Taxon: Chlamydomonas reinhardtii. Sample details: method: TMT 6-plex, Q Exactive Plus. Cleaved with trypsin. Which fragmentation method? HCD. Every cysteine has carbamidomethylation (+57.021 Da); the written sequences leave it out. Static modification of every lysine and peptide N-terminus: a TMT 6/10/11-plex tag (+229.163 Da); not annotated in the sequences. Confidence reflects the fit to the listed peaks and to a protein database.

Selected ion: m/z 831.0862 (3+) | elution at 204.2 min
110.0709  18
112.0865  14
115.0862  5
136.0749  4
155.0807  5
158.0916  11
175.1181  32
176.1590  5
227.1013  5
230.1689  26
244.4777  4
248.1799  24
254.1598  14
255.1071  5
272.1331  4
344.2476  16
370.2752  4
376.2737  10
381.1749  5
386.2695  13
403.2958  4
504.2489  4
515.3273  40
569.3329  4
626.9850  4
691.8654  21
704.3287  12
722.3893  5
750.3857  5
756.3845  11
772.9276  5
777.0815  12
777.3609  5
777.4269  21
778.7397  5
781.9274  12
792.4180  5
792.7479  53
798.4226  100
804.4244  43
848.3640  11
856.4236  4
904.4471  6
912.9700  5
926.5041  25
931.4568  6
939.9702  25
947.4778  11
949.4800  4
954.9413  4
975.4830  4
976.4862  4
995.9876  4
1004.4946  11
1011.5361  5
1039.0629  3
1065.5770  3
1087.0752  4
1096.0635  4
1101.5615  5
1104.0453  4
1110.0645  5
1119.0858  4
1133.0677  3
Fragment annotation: 175.1181 = y1; 515.3273 = y4; 926.5041 = y8; 691.8654 = y11(2+); 756.3845 = y12(2+); 856.4236 = y14(2+); 912.9700 = y15(2+); 386.2695 = b1; 158.0916 = y1-NH3; 272.1331 = y2-NH3; 1065.5770 = y9-NH3; 904.4471 = y15-NH3(2+); 947.4778 = y16-H3PO4(2+); 1004.4946 = y17-H3PO4(2+); 569.3329 = b3-H3PO4; 1011.5361 = b7-H3PO4; 939.9702 = b14-H3PO4(2+); 1110.0645 = b17-H3PO4(2+); 798.4226 = parent-H3PO4(3+); 254.1598 = int RP; 110.0709 = imm(H); 112.0865 = imm(R-NH3); 136.0749 = imm(Y); 230.1689 = cleaved tag
Possible identities:
  RNS[Phospho]LAEEHYRPQADILNR (confidence 99%)
Modified residues: phosphorylation on S3
Theoretical neutral mass: 2490.2332 Da
Precursor mass error: +1.4 ppm
Bonds covered: 8 of 17
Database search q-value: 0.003
Taxon: Chlamydomonas reinhardtii
Stretches of unproven order: N2-S3, A5-E6, H8-R10, P11-D14, I15-N17